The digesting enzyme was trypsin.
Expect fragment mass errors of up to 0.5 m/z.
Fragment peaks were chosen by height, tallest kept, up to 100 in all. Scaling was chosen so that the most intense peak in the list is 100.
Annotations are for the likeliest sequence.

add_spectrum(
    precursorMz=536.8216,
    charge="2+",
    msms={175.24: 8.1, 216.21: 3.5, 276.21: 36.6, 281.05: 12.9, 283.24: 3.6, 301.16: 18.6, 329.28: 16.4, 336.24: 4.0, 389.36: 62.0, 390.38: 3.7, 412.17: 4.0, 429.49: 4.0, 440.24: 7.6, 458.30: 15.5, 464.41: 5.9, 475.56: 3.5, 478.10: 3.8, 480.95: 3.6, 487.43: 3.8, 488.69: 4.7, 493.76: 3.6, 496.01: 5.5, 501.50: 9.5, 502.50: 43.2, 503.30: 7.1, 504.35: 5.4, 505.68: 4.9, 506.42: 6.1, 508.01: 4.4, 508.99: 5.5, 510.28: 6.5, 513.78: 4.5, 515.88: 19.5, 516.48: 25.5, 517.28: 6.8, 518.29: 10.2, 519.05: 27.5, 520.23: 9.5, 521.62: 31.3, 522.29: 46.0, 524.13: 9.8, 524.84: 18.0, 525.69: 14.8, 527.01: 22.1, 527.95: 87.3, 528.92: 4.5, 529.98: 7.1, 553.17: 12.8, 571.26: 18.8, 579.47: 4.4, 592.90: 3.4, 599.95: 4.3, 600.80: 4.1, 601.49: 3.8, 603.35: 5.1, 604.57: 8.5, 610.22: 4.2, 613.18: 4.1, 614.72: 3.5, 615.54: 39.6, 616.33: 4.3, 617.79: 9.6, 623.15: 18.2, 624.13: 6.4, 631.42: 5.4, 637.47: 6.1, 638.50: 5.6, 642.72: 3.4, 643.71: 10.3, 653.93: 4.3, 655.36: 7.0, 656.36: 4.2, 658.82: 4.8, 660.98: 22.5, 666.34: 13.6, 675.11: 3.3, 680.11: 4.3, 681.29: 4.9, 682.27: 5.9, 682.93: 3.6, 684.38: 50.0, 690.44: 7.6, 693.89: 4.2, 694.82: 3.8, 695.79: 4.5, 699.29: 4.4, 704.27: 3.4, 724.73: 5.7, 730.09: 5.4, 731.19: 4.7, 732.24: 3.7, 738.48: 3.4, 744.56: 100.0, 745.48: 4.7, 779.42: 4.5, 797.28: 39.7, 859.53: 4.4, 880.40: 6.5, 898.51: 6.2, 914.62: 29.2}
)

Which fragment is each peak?
175.24 -> y_1 | 276.21 -> y_2 | 389.36 -> y_3 | 502.50 -> y_4 | 615.54 -> y_5 | 744.56 -> y_6 | 914.62 -> y_8 | 501.50 -> y_9++ | 216.21 -> b_3 | 329.28 -> b_4 | 458.30 -> b_5 | 571.26 -> b_6 | 684.38 -> b_7 | 898.51 -> b_9 | 440.24 -> b_5-H2O | 301.16 -> a_4 | 527.95 -> p-H2O++ | 390.38 -> y_3 M+1 | 745.48 -> y_6 M+1

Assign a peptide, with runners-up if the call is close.
* ASGIELIITR, very high, 99%

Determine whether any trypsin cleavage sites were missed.
Zero missed sites.

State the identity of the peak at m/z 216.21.
The annotation at m/z 216.21 is b_3, which stands for the first 3 residues (ASG), charge 1+.